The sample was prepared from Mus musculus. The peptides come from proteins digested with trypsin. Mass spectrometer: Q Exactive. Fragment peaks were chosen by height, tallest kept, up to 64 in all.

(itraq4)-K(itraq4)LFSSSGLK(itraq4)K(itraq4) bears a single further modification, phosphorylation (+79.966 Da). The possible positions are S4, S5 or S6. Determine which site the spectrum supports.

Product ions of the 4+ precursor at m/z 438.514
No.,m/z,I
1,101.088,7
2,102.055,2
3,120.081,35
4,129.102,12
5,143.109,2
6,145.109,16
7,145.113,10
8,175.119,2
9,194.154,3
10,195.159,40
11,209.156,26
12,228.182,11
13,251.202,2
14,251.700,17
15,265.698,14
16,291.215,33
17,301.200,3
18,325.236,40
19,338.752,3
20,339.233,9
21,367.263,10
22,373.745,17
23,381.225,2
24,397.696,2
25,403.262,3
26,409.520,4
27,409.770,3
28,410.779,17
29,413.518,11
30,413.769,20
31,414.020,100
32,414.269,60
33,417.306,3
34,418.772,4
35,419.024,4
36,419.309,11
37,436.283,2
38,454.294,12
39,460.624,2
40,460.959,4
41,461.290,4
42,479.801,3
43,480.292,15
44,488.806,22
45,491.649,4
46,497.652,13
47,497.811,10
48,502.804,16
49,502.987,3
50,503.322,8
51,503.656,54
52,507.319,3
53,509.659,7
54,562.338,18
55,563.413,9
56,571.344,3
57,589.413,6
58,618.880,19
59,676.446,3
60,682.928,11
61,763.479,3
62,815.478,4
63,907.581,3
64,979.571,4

The site of modification is S4; the peptide is (itraq4)-K(itraq4)LFS(ph)SSGLK(itraq4)K(itraq4). ion(s): y6^2 at 454.294 and y6 at 907.581 | fits: S4 | does not fit: S5. Looking at y5^2 at 410.779, y6^2 at 454.294 and y6 at 907.581, the match is with S4, not with S6.

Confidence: 0.99
Ion assignments: 120.081: immonium F; 145.109: cleaved tag; 209.156: b1^2; 265.698: b2^2; 291.215: y1; 338.752: y3^2; 339.233: b3^2; 367.263: y4^2; 373.745: b4-H3PO4^2; 410.779: y5^2; 414.020: prec-H3PO4^4; 414.269: prec-H3PO4^4 iso1; 417.306: b1; 454.294: y6^2; 488.806: y7-H3PO4^2; 562.338: y8-H3PO4^2; 563.413: y2; 618.880: y9-H3PO4^2; 907.581: y6